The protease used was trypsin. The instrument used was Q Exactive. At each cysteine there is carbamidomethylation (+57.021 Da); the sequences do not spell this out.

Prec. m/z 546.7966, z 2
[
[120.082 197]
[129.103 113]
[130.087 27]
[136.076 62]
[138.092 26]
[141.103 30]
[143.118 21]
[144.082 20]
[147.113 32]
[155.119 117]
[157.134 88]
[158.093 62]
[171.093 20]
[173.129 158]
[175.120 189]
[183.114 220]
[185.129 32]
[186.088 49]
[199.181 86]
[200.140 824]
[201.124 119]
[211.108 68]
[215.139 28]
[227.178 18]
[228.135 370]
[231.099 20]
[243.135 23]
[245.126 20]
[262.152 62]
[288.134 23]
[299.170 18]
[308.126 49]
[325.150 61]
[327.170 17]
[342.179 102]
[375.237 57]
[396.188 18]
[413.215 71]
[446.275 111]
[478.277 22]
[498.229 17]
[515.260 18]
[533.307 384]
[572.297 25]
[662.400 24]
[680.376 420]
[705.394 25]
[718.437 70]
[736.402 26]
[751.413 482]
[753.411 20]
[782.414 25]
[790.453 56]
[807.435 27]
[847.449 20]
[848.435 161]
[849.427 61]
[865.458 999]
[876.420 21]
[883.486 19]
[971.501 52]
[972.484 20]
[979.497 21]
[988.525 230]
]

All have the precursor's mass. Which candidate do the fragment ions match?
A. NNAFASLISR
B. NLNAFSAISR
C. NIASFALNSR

B; NLNAFSAISR. Matched fragment ions of the b and y series: 3 for A, 11 for B and 5 for C.

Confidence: confident, 99%
Labelled peaks: 865.458 = y_8, 200.140 = a_2, 751.413 = y_7, 680.376 = y_6, 533.307 = y_5, 228.135 = b_2, 183.114 = IS-H2O internal, 120.082 = immonium F, 175.120 = y_1, 848.435 = y_8-NH3, 173.129 = IS-CO internal, 201.124 = IS internal, 446.275 = y_4, 342.179 = b_3, 157.134 = AI-CO internal, 413.215 = b_4, 211.108 = b_2-NH3, 158.093 = y_1-NH3, 262.152 = y_2, 325.150 = b_3-NH3, 375.237 = y_3, 186.088 = NA internal, 185.129 = AI internal, 245.126 = y_2-NH3, 847.449 = y_8-H2O, 396.188 = b_4-NH3